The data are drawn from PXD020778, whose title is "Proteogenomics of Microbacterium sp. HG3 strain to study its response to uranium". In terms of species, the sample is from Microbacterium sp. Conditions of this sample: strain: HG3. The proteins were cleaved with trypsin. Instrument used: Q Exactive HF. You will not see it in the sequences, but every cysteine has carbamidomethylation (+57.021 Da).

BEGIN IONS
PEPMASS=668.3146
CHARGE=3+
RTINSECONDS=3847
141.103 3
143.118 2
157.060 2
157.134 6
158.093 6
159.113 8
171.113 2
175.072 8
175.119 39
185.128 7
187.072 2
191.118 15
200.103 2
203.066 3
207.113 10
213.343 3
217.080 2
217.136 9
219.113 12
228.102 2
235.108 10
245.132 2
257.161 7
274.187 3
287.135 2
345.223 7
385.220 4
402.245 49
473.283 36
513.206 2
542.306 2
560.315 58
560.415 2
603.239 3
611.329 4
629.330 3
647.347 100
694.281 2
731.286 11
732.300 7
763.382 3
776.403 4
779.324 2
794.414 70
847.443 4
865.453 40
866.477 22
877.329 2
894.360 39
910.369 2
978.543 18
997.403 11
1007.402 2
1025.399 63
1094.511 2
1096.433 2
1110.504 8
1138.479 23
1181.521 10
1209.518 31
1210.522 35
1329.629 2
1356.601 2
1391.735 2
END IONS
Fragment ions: 143.118 = int. AV-CO | 157.134 = int. LA-CO | 158.093 = y1-NH3+ | 171.113 = int. AV | 175.072 = a2+ | 175.119 = y1+ | 185.128 = int. LA | 191.118 = int. AF-CO | 200.103 = int. AGA | 203.066 = b2+ | 207.113 = int. FS-CO | 217.080 = int. SE | 217.136 = int. ML-CO | 219.113 = int. AF | 235.108 = int. FS | 245.132 = int. ML | 257.161 = y2-NH3+ | 274.187 = y2+ | 287.135 = int. SAGA | 345.223 = y3+ | 385.220 = y4-NH3+ | 402.245 = y4+ | 473.283 = y5+ | 513.206 = b8++ | 542.306 = y6-H2O+ | 560.315 = y6+ | 603.239 = b5+ | 629.330 = y7-H2O+ | 647.347 = y7+ | 776.403 = y8-H2O+ | 794.414 = y8+ | 847.443 = y9-H2O+ | 865.453 = y9+ | 877.329 = b7-NH3+ | 894.360 = b7+ | 978.543 = y10+ | 997.403 = a8+ | 1025.399 = b8+ | 1138.479 = b9+ | 1181.521 = a10+ | 1209.518 = b10+ | 1210.522 = b10+ iso1 | 1356.601 = b11+
Match: DSEDRQYMLAFSSAGAVR - 99%
Monoisotopic mass: 2001.9214 Da; Error: +0.3 ppm; Matched intensity: 89%; Backbone bonds with an ion: 13 of 17; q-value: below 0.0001; Precursor neutral mass: 2001.922 Da; Residues the ladder does not order: D1-S2, E3-R5, Q6-Y7